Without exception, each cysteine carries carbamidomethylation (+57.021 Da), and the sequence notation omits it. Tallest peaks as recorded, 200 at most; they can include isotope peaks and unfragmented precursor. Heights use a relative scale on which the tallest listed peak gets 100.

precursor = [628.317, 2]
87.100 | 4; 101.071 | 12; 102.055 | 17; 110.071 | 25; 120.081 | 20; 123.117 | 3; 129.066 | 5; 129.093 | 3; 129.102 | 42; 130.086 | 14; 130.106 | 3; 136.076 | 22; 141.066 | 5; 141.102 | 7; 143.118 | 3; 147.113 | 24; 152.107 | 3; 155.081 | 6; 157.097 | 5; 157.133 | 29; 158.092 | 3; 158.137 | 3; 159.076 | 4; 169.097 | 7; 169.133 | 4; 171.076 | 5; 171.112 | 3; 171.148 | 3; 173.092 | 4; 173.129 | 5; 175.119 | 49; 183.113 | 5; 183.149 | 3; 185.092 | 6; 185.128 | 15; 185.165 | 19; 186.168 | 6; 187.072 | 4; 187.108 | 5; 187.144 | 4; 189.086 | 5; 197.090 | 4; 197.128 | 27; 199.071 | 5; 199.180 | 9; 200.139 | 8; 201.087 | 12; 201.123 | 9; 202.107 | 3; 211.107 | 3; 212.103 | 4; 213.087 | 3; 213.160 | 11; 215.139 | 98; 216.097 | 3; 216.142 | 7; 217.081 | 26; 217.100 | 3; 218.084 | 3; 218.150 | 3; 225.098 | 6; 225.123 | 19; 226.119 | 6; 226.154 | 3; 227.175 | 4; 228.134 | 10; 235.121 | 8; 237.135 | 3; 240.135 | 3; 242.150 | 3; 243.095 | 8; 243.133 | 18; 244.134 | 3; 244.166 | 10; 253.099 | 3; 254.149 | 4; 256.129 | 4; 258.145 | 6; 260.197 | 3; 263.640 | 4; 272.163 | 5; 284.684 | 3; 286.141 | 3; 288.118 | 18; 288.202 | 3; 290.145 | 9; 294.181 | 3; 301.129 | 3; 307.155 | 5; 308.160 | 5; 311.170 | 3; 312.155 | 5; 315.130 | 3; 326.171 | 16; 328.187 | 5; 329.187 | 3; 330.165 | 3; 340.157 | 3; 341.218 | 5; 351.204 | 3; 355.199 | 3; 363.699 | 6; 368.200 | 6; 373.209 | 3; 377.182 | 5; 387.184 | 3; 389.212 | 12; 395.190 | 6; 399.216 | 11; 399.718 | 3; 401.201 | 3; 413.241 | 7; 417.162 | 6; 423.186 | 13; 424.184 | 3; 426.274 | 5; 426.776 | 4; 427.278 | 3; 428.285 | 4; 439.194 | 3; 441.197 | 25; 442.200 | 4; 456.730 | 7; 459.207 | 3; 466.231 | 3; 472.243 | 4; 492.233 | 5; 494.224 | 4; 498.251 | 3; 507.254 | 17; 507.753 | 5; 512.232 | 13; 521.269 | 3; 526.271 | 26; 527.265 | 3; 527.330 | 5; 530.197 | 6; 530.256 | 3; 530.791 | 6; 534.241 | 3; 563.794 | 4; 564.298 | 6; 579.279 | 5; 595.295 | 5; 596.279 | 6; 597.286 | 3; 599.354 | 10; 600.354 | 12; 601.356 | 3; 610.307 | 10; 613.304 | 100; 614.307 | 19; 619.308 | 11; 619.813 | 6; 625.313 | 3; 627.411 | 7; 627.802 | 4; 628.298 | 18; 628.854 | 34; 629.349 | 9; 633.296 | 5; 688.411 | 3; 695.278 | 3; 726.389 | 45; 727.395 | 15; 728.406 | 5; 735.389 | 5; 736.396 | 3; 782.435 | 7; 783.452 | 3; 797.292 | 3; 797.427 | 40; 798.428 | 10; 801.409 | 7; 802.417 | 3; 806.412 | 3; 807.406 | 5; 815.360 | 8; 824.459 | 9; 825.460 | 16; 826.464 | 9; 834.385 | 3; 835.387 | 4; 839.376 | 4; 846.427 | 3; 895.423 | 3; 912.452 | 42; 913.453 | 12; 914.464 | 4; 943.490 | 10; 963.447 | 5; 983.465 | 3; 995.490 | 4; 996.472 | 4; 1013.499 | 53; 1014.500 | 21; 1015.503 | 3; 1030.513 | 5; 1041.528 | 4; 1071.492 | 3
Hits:
* ELTDAISHVDR [0.99]
Elemental formula: C52H86N16O20 | Theoretical neutral mass: 1254.6204 Da | Matched intensity: 54% | Observed mass: 1254.619 Da | Stretches of unproven order: none
Matched peaks: a1 (102.055); Imm-H (110.071); int(AI-CO) (157.133); y1-NH3 (158.092); int(AI-CO) isotope (158.137); int(DA-CO) (159.076); int(IS-CO) (173.129); y1 (175.119); int(IS-H2O) (183.113); int(AI) (185.128); int(DA) (187.072); int(TD-CO) (189.086); int(TD-H2O) (199.071); int(IS) (201.123); a2 (215.139); a2 isotope (216.142); int(TD) (217.081); int(TD) isotope (218.084); int(SH) (225.098); b2-H2O (225.123); int(HV) (237.135); b2 (243.133); b2 isotope (244.134); int(AIS-H2O) (254.149); int(AIS) (272.163); int(TDA) (288.118); y2 (290.145); y5++ (307.155); int(LTD-H2O) (312.155); b3-H2O (326.171); int(LTD) (330.165); y6++ (363.699); int(DAIS) (387.184); y3 (389.212); y7++ (399.216); y7++ isotope (399.718); int(LTDA) (401.201); int(SHVD) (439.194); b4-H2O (441.197); b4-H2O isotope (442.200); y8++ (456.730); b4 (459.207); y9-H2O++ (498.251); y9++ (507.254); y9++ isotope (507.753); b5-H2O (512.232); y4 (526.271); y10++ (563.794); y5-H2O (595.295); y5-NH3 (596.279); y5-NH3 isotope (597.286); y5 (613.304); y5 isotope (614.307); precursor-H2O++ (619.308); precursor-H2O++ isotope (619.813); b6-H2O (625.313); y6 (726.389); y6 isotope (727.395); y7 (797.427); y7 isotope (798.428); y8-NH3 (895.423); y8 (912.452); y8 isotope (913.453); y8 2nd isotope (914.464); y9-H2O (995.490); y9-NH3 (996.472); y9 (1013.499); y9 isotope (1014.500); y9 2nd isotope (1015.503)

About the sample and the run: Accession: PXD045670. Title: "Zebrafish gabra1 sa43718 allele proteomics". Sample species: Danio rerio. Proteomics of whole brain homogenates from zebrafish larvae carrying the gabra1 sa43718 nonsense allele compared with wildtype siblings. Pools of nine brains per genotype with two biological replicates were analysed to find proteins with abnormal expression after loss of gabra1 function. Proteolysis: trypsin. The spectra were recorded on Q Exactive.